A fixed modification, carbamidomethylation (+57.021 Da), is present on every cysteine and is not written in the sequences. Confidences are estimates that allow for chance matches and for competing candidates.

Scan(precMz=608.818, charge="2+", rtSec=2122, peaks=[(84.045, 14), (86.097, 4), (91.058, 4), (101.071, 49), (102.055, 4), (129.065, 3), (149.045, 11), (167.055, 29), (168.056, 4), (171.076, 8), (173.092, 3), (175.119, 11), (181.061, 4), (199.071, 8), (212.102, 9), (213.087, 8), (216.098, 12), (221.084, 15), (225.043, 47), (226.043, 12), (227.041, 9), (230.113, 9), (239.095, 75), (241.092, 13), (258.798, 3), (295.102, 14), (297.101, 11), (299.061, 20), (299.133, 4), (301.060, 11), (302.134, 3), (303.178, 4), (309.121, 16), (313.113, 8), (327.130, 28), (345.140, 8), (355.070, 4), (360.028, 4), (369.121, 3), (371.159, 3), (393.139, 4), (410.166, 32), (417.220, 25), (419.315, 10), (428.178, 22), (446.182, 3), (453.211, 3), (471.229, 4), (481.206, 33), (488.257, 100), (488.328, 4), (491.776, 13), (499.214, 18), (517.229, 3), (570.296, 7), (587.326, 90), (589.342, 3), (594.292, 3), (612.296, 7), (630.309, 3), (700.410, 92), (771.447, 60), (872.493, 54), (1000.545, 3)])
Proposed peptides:
1. ESQTALVANQR, firm
PTMs: none; Intensity explained: 60%; Cleavages seen: 9 of 10; Measured neutral mass: 1215.621 Da
Ions assigned:
m/z 84.045: Imm-E-H2O
m/z 86.097: Imm-L/I
m/z 101.071: Imm-Q
m/z 102.055: a1
m/z 173.092: TA internal
m/z 175.119: y1
m/z 199.071: b2-H2O
m/z 212.102: QT-H2O internal
m/z 216.098: SQ internal
m/z 230.113: QT internal
m/z 303.178: y2
m/z 327.130: b3-H2O
m/z 345.140: b3
m/z 417.220: y3
m/z 428.178: b4-H2O
m/z 471.229: y4-NH3
m/z 488.257: y4
m/z 491.776: y9-H2O 2+
m/z 499.214: b5-H2O
m/z 517.229: b5
m/z 570.296: y5-NH3
m/z 587.326: y5
m/z 612.296: b6-H2O
m/z 630.309: b6
m/z 700.410: y6
m/z 771.447: y7
m/z 872.493: y8
m/z 1000.545: y9

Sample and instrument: The sample was prepared from Homo sapiens. Recorded for this sample: strain: OVCAR3; material: exosomes from cell culture; health: epithelial ovarian cancer; method: Q Exactive LC-MS/MS. Enzyme used for proteolysis: trypsin. Fragmentation type: HCD.